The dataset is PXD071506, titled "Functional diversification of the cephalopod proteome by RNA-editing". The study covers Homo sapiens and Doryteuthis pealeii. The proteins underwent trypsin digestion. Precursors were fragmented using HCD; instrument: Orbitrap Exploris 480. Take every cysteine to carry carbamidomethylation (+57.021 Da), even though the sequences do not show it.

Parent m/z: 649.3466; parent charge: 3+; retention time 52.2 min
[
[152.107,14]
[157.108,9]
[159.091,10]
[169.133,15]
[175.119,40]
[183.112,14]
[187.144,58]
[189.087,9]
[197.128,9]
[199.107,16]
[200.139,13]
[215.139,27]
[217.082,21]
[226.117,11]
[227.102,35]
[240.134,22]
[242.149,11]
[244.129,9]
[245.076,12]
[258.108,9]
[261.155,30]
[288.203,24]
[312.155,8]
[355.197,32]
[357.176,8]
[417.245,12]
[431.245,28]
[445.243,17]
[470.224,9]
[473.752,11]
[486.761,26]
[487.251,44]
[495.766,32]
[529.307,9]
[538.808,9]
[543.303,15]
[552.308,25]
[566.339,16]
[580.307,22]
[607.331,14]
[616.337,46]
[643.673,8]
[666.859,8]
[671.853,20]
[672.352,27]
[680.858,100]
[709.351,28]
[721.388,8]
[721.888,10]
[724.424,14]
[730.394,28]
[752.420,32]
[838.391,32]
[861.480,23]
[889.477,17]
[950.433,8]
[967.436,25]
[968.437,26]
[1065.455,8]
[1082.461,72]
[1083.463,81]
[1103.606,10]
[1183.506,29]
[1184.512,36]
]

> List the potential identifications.
RPIAQWHTLQEVPEKN
Confidence: 99%
Next best: none

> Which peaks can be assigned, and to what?
ion	m/z
b11(2+)	680.858
int(TL-28)	187.144
b10(2+)	616.337
y4	487.251
b3-18(2+)	175.119
int(PE)	227.102
int(PEK)	355.197
b6	752.420
b8(2+)	495.766
y2	261.155
b12(2+)	730.394
b11-17(2+)	672.352
int(TL)	215.139
b8-18(2+)	486.761
b9(2+)	552.308
a7	861.480
b11-18(2+)	671.853
b7(2+)	445.243
b7	889.477
int(PE-28)	199.107
b5	566.339
b9-18(2+)	543.303
int(VP-28)	169.133
a6	724.424
b10-18(2+)	607.331
int(LQ)	242.149
b9	1103.606
b12-18(2+)+i	721.888
imm W	159.091
int(QE)	258.108
int(VP)	197.128
y4-17	470.224
y4(2+)	244.129
int(QEV)	357.176
b12-18(2+)	721.388
prec-17(3+)	643.673

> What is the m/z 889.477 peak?
m/z 889.477 = b7; the first 7 residues (RPIAQWH), charge 1+.

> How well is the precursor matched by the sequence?
m/z calculated: 649.3463. Resulting error: +0.5 ppm.

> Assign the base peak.
Ion b11(2+) is the peak at m/z 680.858: the first 11 residues (RPIAQWHTLQE), charge 2+.